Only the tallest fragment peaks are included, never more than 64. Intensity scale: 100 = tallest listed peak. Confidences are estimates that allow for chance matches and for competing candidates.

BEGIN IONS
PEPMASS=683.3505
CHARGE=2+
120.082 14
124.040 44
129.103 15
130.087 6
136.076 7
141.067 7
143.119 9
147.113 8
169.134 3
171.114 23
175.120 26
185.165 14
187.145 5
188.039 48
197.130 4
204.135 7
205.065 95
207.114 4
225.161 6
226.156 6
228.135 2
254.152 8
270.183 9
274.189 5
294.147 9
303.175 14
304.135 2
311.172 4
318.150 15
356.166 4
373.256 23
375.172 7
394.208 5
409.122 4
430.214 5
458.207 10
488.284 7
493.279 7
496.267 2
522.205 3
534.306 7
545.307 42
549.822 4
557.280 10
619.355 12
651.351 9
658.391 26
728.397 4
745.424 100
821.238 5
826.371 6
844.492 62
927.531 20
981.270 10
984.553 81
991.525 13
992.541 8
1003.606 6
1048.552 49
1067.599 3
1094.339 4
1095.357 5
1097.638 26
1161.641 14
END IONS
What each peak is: 175.120 = y1 +R, 274.189 = y2 +V, 373.256 = y3 +V, 488.284 = y4 +D, 545.307 = y5 +G, 658.391 = y6 +I, 745.424 = y7 +S, 844.492 = y8 +V, 991.525 = y9 +M(ox), 496.267 = y9++, 1048.552 = y10 +G, 1161.641 = y11 +I, 205.065 = b2 +GM(ox), 318.150 = b3 +I, 375.172 = b4 +G, 522.205 = b5 +M(ox), 728.397 = y7-NH3, 927.531 = y9-CH4SO, 984.553 = y10-CH4SO, 1097.638 = y11-CH4SO, 141.067 = b2-CH4SO, 254.152 = b3-CH4SO, 311.172 = b4-CH4SO, 458.207 = b5-CH4SO, 557.280 = b6-CH4SO, 651.351 = precursor-CH4SO++, 143.119 = int IG-CO, 171.114 = int IG, 304.135 = int GM(ox)V
Match: GM(ox)IGM(ox)VSIGDVVR - 0.99
Formula: C56H100N16O19S2; Precursor mass error: +5.3 ppm; Bond coverage: 11 of 12; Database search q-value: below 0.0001; Observed mass: 1364.686 Da; Order not fixed by the main ion series: G1-M2

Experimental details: The sample is from Arabidopsis thaliana. Experimental condition: strain: Col-0; genotype: wild type; material: seedlings (cotyledons); treatment: none (no lincomycin); time: 6 days after sowing; extract: soluble protein fraction. Protease for the digest: trypsin. Measurements were performed with Q Exactive as the instrument.